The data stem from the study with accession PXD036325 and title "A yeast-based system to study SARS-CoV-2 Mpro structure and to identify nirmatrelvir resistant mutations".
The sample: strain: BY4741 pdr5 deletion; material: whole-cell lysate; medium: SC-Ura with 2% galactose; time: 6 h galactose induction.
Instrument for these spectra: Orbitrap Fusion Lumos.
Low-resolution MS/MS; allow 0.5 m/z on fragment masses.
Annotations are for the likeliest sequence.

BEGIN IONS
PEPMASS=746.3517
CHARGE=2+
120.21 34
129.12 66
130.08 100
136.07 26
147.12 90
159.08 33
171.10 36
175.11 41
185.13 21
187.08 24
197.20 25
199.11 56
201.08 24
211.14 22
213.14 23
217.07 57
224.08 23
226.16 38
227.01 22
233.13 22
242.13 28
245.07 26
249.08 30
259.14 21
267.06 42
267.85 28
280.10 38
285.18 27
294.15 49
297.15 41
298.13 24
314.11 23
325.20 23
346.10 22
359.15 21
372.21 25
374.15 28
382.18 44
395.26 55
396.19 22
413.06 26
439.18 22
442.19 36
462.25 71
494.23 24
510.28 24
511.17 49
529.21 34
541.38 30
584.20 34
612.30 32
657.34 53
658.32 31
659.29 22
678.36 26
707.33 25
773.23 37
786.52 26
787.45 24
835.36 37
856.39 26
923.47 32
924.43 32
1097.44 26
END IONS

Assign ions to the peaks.
147.12 = y1; 294.15 = y2; 395.26 = y3; 510.28 = y4; 657.34 = y5; 786.52 = y6; 923.47 = y7; 462.25 = y7 2+; 584.20 = y9 2+; 226.16 = b2; 325.20 = b3; 835.36 = b7; 1097.44 = b9; 129.12 = y1-H2O; 297.15 = a3; 678.36 = a6; 120.21 = immonium F

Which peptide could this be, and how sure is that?
[-17.0265]-QNVPFHEFDTFK
Confidence in the match: 99%

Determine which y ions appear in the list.
y1, y2, y3, y4, y5, y6, y7 and y9.